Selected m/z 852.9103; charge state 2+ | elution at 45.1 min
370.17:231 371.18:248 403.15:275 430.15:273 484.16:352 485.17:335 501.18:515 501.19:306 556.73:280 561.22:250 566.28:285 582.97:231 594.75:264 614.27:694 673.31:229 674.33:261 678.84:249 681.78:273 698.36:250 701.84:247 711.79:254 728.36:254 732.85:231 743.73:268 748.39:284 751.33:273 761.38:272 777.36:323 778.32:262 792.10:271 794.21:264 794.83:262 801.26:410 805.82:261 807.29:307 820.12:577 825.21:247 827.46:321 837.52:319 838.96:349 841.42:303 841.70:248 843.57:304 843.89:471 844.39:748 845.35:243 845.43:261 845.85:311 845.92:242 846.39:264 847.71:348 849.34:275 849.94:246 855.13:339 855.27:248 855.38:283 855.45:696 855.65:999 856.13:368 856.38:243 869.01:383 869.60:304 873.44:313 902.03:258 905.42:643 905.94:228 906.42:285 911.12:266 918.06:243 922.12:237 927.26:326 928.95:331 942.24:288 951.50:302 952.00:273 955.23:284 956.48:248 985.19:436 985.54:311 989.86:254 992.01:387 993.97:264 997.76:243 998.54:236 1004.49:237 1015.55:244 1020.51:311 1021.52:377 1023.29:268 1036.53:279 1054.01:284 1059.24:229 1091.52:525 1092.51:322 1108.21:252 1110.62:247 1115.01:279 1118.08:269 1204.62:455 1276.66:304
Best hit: QDWALSVQNC[Carbamidomethyl]WIGK
Confidence: 0.90
PTMs: carbamidomethylation on C10
Formula: C76H113N21O22S
Mass error: -1.7 ppm
Intensity explained: 16%
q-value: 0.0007
Stretches of unproven order: Q1-W3, N9-K14
Interpreted peaks: b3 (430.15), b4-NH3 (484.16), b4 (501.18), b5 (614.27), a6 (673.31), y6 (777.36), parent-H2O²⁺ (843.89), y7 (905.42), y8 (1004.49), y9 (1091.52), y9+i (1092.51), y10 (1204.62)

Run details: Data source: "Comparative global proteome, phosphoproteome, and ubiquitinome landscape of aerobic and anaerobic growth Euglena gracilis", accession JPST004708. The material is from Euglena gracilis. Sample conditions: strain: NIES-48; material: cells; treatment: anaerobic (sealed, dark, no shaking, 2 days); medium: nitrogen-free modified Cramer-Myers medium pH 3.5; extract: K-epsilon-GG ubiquitin remnant peptide enrichment; method: timsTOF HT, 60 min gradient, DDA. Proteins were proteolysed with trypsin. Fragments were measured at unit resolution, so match them within 0.5 m/z.